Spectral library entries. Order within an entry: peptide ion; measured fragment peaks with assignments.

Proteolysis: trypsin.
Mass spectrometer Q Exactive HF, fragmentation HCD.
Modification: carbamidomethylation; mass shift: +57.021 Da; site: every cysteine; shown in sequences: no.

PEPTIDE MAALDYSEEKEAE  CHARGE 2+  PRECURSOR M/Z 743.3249
101.424:9%
104.053:23% imm M
129.102:19%
130.068:18%
136.077:17% imm Y
145.148:8%
147.113:13%
148.060:22% y1
157.134:14% internal-AL-CO
158.064:9%
167.055:11%
175.090:37% a2
185.128:12% internal-AL
187.108:8%
203.085:100% b2
217.082:10% internal-SE
240.136:13% internal-EK-H2O
258.145:13% internal-EK
274.122:89% b3
282.144:16%
299.061:11%
300.156:50% internal-ALD
343.234:57%
359.210:10%
371.192:10% internal-AALD
399.222:17%
418.398:8%
442.302:8%
476.237:19% y4
603.264:12%
654.991:10%
821.348:34% y7
881.347:10%
985.431:12%
1099.431:24% y9
1181.689:11%
1212.516:16% y10
Match confidence: 99%

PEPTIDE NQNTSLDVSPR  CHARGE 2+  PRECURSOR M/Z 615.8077
101.071:17% imm Q
108.432:10%
115.051:12%
129.102:11%
132.077:93%
136.076:11%
141.102:35%
150.058:14%
159.841:10%
167.317:10%
169.097:34%
175.119:37% y1
184.072:15%
200.102:26%
201.087:16%
209.055:25%
215.114:12% a2
222.124:15%
226.081:70% b2-NH3
240.134:21%
243.109:87% b2
255.146:27% y2-NH3
257.163:13%
272.172:17% y2
297.156:51%
351.162:15%
359.204:45% y3
368.191:100%
396.226:17%
439.268:22%
458.273:78% y4
467.261:38%
487.214:16%
573.296:62% y5
669.651:12%
686.383:29% y6
773.416:70% y7
874.456:51% y8
971.471:18% y9-NH3
988.506:93% y9
1192.605:13%
Match confidence: 99%

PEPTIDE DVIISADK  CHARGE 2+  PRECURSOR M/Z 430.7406
101.071:12%
102.055:5%
110.072:8%
117.066:5%
120.081:6%
127.087:11%
129.066:6%
129.102:28% y1-H2O
130.086:33% y1-NH3
133.061:8%
136.076:28%
142.086:8%
143.118:11%
145.061:21%
147.113:29% y1
157.097:11%
157.134:7%
159.076:8%
159.091:5%
159.113:5%
169.097:6%
171.112:7%
171.149:5%
173.129:12%
175.106:16%
175.121:13%
183.113:7%
185.091:8%
185.165:9%
187.108:100% a2
197.129:9%
199.143:5%
199.180:18%
201.123:22%
203.102:9%
208.953:5%
213.160:7%
215.103:25% b2
215.139:6%
216.098:7%
227.175:7%
229.118:5%
240.134:5%
244.129:5% y2-H2O
254.151:5%
260.197:10%
262.139:21% y2
285.119:7%
299.172:6%
333.175:7% y3
359.240:6%
360.029:7%
420.209:34% y4
458.307:20%
459.298:9%
504.283:5%
533.292:21% y5
557.375:5%
558.364:13%
584.351:8%
618.309:6%
644.408:13%
646.377:29% y6
657.431:10%
Match confidence: 99%

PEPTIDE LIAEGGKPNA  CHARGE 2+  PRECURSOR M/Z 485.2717
102.055:3% imm E
110.072:1%
120.081:2%
129.102:59%
130.087:1%
131.082:1%
136.076:5%
147.113:2%
155.082:2%
157.133:4% internal-IA-CO
169.097:1%
173.092:6% internal-AE-CO
175.119:1%
185.129:4% internal-IA
186.124:19% internal-GK
199.181:100% a2
201.087:8% internal-AE
204.099:3% y2
212.103:4% internal-PN
227.175:33% b2
243.145:21% internal-GGK
258.109:1% internal-AEG
284.124:4% y3-NH3
298.213:5% b3
301.150:20% y3
314.172:1% internal-IAE
315.130:6% internal-AEGG
354.177:3%
372.187:3% y8(2+)
382.172:1%
407.204:2%
425.213:2%
429.247:3% y4
433.722:1%
443.225:12%
526.264:2% y6-NH3
540.279:2%
543.289:17% y6
654.320:5% y7-H2O
655.314:2%
672.331:10% y7
725.357:1% y8-H2O
726.345:2% y8-NH3
743.368:38% y8
856.450:2% y9
Match confidence: 99%

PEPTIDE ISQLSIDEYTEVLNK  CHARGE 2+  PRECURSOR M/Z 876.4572
101.071:100% imm Q
120.081:18%
136.076:23% imm Y
141.102:18%
147.113:18% y1
173.128:26% a2
178.791:12%
199.279:15%
201.123:34% b2
214.119:13%
216.098:39% internal-SQ
235.062:13%
242.150:18% internal-QL
261.155:30% y2
285.155:15%
311.172:48% b3-H2O
329.181:38% b3
340.302:13%
374.240:21% y3
382.416:16%
473.307:28% y4
496.865:15%
558.260:15%
1110.514:43% y9
1223.599:38% y10
1310.633:61% y11
1423.714:34% y12
1424.743:18%
1558.424:17%
Match confidence: 99%

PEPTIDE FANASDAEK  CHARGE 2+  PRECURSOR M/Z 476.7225
102.056:1% imm E
103.055:3%
110.072:2%
120.081:100% imm F
129.103:6% y1-H2O
130.086:4% y1-NH3
136.076:1%
141.066:1%
147.113:8% y1
152.070:1%
158.093:3% internal-AN-CO
169.061:1%
175.119:1%
186.088:5% internal-AN
187.072:1% internal-DA
191.118:33% a2
201.087:2% internal-AE
219.113:12% b2
230.113:3%
234.145:2%
240.135:1%
247.082:1%
247.111:1%
258.145:3% y2-H2O
274.103:2% internal-ASD
276.156:2% y2
333.156:2% b3
345.141:1% internal-ASDA
347.193:6% y3
350.643:2%
388.146:1% internal-NASD
442.160:1%
459.184:2%
462.219:4% y4
549.252:7% y5
620.290:6% y6
630.271:1%
717.304:3% y7-NH3
734.331:16% y7
745.300:1%
788.342:2% y8-NH3
805.370:9% y8
Match confidence: 99%